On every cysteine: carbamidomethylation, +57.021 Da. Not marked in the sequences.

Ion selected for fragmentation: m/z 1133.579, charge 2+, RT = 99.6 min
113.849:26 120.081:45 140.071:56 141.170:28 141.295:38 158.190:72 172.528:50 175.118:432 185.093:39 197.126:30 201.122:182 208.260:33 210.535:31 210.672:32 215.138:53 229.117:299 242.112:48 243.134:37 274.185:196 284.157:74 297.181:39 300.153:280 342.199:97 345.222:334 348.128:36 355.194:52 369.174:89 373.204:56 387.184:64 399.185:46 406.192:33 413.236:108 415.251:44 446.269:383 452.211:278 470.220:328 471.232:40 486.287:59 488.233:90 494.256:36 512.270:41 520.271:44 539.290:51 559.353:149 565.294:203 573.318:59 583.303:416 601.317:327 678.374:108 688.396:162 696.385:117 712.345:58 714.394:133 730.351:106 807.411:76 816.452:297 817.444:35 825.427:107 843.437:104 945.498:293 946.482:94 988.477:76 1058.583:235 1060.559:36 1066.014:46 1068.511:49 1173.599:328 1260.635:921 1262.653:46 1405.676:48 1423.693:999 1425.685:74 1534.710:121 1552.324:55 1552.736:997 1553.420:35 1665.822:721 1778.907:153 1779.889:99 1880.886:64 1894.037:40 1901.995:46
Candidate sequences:
  DLASTLLEYSDLEQELTAVR: high
Modifications: none
Molecular formula: C98H160N24O37
Explained intensity: 78%
Measured neutral mass: 2265.143 Da
Residues the ladder does not order: D1-L2
Fragment annotation:
175.118 y_1
197.126 TL-H2O internal
201.122 a_2
215.138 TL internal
229.117 b_2
243.134 LE internal
274.185 y_2
300.153 b_3
345.222 y_3
369.174 b_4-H2O
373.204 LAST internal
387.184 b_4
406.192 LEY internal
415.251 STLL internal
446.269 y_4
470.220 b_5-H2O
488.233 b_5
559.353 y_5
573.318 a_6
583.303 b_6-H2O
601.317 b_6
688.396 y_6
696.385 b_7-H2O
712.345 y_12²⁺
714.394 b_7
816.452 y_7
825.427 b_8-H2O
843.437 b_8
945.498 y_8
1058.583 y_9
1173.599 y_10
1260.635 y_11
1405.676 y_12-H2O
1423.693 y_12
1534.710 y_13-H2O
1552.736 y_13
1665.822 y_14
1778.907 y_15

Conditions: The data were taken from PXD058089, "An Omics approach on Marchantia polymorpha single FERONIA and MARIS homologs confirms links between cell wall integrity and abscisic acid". Species sampled: Marchantia polymorpha. Conditions of this sample: run type: fraction series; material: thallus with rhizoids; pooled conditions: Tak-1, Tak-2, Mpfer-1, Mpmri-1; extract: strong cation exchange fractionation; fraction: SCX fraction 7. Digestion of the proteins employed trypsin. The peptide ions were fragmented by HCD; the mass spectrometer was Q Exactive Plus.